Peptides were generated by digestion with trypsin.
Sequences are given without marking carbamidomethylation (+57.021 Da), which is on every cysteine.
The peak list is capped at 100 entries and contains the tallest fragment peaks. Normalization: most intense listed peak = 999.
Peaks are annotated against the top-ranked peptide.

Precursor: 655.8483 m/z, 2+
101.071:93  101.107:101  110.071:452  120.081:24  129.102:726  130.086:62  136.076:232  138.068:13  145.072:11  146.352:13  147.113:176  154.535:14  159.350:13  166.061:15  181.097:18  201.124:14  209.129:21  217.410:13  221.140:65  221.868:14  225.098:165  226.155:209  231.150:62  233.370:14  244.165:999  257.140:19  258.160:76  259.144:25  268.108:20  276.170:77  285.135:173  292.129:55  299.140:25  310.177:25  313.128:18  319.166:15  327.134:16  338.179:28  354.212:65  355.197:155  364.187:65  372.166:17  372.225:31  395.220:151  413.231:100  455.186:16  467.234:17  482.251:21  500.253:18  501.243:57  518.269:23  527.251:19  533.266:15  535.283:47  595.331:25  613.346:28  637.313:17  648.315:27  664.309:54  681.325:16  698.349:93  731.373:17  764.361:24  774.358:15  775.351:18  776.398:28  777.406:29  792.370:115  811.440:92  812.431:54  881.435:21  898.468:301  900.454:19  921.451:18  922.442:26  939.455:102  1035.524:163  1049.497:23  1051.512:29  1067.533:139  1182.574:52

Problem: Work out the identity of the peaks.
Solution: 147.113 y1 | 244.165 y2 | 372.225 y3 | 535.283 y4 | 698.349 y5 | 811.440 y6 | 898.468 y7 | 1035.524 y8 | 518.269 y8++ | 1182.574 y9 | 276.170 b2 | 413.231 b3 | 500.253 b4 | 613.346 b5 | 776.398 b6 | 939.455 b7 | 1067.533 b8 | 129.102 y1-H2O | 130.086 y1-NH3 | 226.155 y2-H2O | 354.212 y3-H2O | 355.197 y3-NH3 | 681.325 y5-NH3 | 881.435 y7-NH3 | 258.160 b2-H2O | 259.144 b2-NH3 | 395.220 b3-H2O | 482.251 b4-H2O | 595.331 b5-H2O | 921.451 b7-H2O | 922.442 b7-NH3 | 101.107 a1 | 201.124 internal SL | 225.098 internal HS | 257.140 internal FH-CO | 285.135 internal FH | 292.129 internal YQ | 299.140 internal YY-CO | 327.134 internal YY | 364.187 internal SLY | 372.166 internal FHS | 501.243 internal HSLY | 527.251 internal SLYY | 101.071 imm(Q) | 110.071 imm(H) | 120.081 imm(F) | 136.076 imm(Y)

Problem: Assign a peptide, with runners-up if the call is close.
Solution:
- KFHSLYYQPK: 99%

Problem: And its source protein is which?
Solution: Zinc protease PqqE (pqqE, O25656, Helicobacter pylori), residues 206 to 215.

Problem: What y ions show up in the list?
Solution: y1, y2, y3, y4, y5, y6, y7, y8 and y9.

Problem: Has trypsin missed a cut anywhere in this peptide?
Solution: 1; cleavage was missed after K1.

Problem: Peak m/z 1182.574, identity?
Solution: m/z 1182.574 corresponds to y9, i.e. the last 9 residues (FHSLYYQPK), charge 1+.